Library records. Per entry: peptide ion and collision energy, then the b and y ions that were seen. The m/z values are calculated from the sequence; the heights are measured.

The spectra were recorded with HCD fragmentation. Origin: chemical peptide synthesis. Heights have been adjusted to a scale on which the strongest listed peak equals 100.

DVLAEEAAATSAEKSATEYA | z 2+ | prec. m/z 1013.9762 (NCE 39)
215.103 : 100 "b2"
253.118 : 28 "y2"
328.187 : 80 "b3"
399.224 : 31 "b4"
528.266 : 13 "b5"
657.309 : 16 "b6"
728.346 : 16 "b7"
769.373 : 10 "y7"
799.383 : 8 "b8"
870.420 : 4 "b9"

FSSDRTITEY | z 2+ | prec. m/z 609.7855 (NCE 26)
182.081 : 65 "y1"
235.108 : 27 "b2"
311.124 : 14 "y2"
347.661 : 2 "b6^2+"
404.203 : 4 "b7^2+"
412.171 : 20 "y3"
454.727 : 9 "b8^2+"
492.735 : 2 "y8^2+"
519.249 : 22 "b9^2+"
525.255 : 1 "y4"
593.268 : 6 "b5"
694.315 : 12 "b6"
782.404 : 5 "y6"
807.400 : 79 "b7"
897.431 : 8 "y7"
908.447 : 77 "b8"
984.463 : 76 "y8"
1037.490 : 100 "b9"
1071.495 : 41 "y9"

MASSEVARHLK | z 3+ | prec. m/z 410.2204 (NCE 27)
147.113 : 12 "y1"
203.085 : 8 "b2"
260.197 : 4 "y2"
362.235 : 5 "y6^2+"
397.256 : 3 "y3"
426.756 : 4 "y7^2+"
470.272 : 11 "y8^2+"
513.788 : 76 "y9^2+"
549.307 : 100 "y10^2+"
553.357 : 2 "y4"
624.394 : 8 "y5"
723.462 : 5 "y6"
832.398 : 1 "b8"
852.505 : 4 "y7"
939.537 : 3 "y8"

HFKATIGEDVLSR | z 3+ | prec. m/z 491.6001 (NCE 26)
175.119 : 7 "y1"
237.655 : 2 "y4^2+"
242.637 : 1 "b4^2+"
262.151 : 20 "y2"
285.135 : 13 "b2"
293.161 : 7 "b5^2+"
295.169 : 1 "y5^2+"
349.703 : 24 "b6^2+"
359.690 : 1 "y6^2+"
375.235 : 55 "y3"
378.214 : 4 "b7^2+"
388.201 : 2 "y7^2+"
413.230 : 4 "b3"
442.735 : 19 "b8^2+"
444.743 : 6 "y8^2+"
474.303 : 38 "y4"
484.267 : 10 "b4"
500.248 : 55 "b9^2+"
549.783 : 11 "b10^2+"
585.314 : 14 "b5"
589.330 : 65 "y5"
594.833 : 10 "y11^2+"
606.325 : 3 "b11^2+"
649.841 : 1 "b12^2+"
668.367 : 16 "y12^2+"
698.398 : 8 "b6"
718.373 : 24 "y6"
755.420 : 4 "b7"
775.394 : 100 "y7"
884.462 : 3 "b8"
888.479 : 7 "y8"
989.526 : 2 "y9"
999.489 : 3 "b9"
1060.563 : 3 "y10"
1098.558 : 1 "b10"

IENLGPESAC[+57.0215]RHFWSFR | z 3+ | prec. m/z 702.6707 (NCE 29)
175.119 : 9 "y1"
243.134 : 25 "b2"
357.177 : 28 "b3"
470.261 : 3 "b4"
595.299 : 2 "y4"
624.335 : 1 "b6"
633.801 : 2 "y9^2+"
677.317 : 9 "y10^2+"
741.838 : 3 "y11^2+"
742.367 : 4 "y5"
790.365 : 37 "y12^2+"
818.875 : 100 "y13^2+"
875.418 : 27 "y14^2+"
879.426 : 2 "y6"
932.439 : 67 "y15^2+"
996.960 : 24 "y16^2+"